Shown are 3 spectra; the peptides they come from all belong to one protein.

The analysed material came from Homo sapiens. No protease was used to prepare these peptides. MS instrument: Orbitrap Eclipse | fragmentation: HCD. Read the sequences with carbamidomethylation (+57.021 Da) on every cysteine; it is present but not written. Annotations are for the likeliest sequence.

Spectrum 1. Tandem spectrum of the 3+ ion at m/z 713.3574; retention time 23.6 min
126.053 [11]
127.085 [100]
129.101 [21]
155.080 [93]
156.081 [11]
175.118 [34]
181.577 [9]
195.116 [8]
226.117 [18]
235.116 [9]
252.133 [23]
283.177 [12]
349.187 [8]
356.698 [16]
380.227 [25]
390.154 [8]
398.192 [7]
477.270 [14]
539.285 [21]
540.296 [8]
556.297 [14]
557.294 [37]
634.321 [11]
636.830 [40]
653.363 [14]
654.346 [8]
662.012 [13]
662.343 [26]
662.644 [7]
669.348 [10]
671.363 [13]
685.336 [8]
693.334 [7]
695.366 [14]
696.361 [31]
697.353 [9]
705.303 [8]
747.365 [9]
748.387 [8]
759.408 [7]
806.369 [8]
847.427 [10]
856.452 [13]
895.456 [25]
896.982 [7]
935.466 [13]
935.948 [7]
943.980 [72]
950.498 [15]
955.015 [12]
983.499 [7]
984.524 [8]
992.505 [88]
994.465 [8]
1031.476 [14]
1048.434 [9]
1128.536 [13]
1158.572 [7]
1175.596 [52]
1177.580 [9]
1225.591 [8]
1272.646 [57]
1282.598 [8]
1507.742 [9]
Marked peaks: 634.321: y6 | 806.369: y8 +GD | 1031.476: y10 +PQ | 1128.536: y11 +P | 1225.591: y12 +P | 1282.598: y13 +G | 1507.742: y15 +PQ | 895.456: y18++ +PGK | 943.980: y19++ +P | 992.505: y20++ +P | 155.080: b2 +GP | 252.133: b3 +P | 349.187: b4 +P | 856.452: b9 | 695.366: b15++ | 935.466: y19-NH3++ | 983.499: y20-H2O++ | 127.085: a2 | 195.116: internal-PP | 283.177: internal-PGK | 156.081: b2 iso1
Plausible peptides: {"GPPPPGKPQGPPPQGDNKSQSA": 0.99}

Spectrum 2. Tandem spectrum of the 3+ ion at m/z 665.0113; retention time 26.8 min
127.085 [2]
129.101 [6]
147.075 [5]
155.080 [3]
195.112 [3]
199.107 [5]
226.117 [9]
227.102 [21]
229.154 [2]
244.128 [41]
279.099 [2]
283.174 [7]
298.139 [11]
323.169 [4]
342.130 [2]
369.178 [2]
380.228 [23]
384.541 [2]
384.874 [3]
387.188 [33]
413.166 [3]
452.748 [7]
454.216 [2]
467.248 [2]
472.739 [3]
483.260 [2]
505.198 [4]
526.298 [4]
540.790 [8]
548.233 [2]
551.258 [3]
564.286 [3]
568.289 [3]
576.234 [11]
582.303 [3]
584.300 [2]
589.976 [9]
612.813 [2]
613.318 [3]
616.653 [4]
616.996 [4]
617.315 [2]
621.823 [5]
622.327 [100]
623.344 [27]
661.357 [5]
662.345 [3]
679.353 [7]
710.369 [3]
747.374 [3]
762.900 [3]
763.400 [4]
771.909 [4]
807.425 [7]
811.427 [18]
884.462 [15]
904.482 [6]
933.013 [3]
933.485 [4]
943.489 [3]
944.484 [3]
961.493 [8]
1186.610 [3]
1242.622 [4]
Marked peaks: 147.075: y1 +Q | 244.128: y2 +P | 526.298: y5 +PGK | 623.344: y6 +P | 904.482: y9 +PPS | 452.748: y9++ | 961.493: y10 +G | 771.909: y16++ | 884.462: y18++ +PQ | 589.976: y18+++ | 622.327: y19+++ +P | 226.117: b3 +GAP | 323.169: b4 +P | 807.425: b9 | 1186.610: b13 | 227.102: y2-NH3 | 943.489: y10-H2O | 944.484: y10-NH3 | 472.739: y10-NH3++ | 762.900: y16-H2O++ | 763.400: y16-NH3++ | 283.174: internal-PGK | 380.228: internal-PPGK | 551.258: internal-PPQGGN
Plausible peptides: {"GAPPQGGNKPQGPPSPPGKPQ": 0.99}

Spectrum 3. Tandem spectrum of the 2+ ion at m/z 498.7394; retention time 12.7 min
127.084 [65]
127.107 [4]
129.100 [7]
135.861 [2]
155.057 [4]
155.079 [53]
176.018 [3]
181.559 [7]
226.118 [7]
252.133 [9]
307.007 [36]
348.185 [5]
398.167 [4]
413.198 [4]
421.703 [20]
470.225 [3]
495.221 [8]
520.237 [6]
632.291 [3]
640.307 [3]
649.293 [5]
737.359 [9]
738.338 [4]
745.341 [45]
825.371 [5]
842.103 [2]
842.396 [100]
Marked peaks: 348.185: y3 +NKS | 520.237: y5 +GD | 745.341: y7 +PQ | 842.396: y8 +P | 421.703: y8++ | 470.225: y9++ +P | 155.079: b2 +GP | 252.133: b3 +P | 649.293: b7 | 825.371: y8-NH3 | 127.084: a2 | 226.118: internal-PQ | 398.167: internal-PQGD
Plausible peptides: {"GPPPQGDNKS": 0.99}

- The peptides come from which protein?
  Basic salivary proline-rich protein 2 (PRB2, P02812).

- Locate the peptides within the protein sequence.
  GAPPQGGNKPQGPPSPPGKPQ (38-58), GPPPQGDNKS (161-170), GPPPPGKPQGPPPQGDNKSQSA (214-235).

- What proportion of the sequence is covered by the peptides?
  53 of its 416 residues (13%).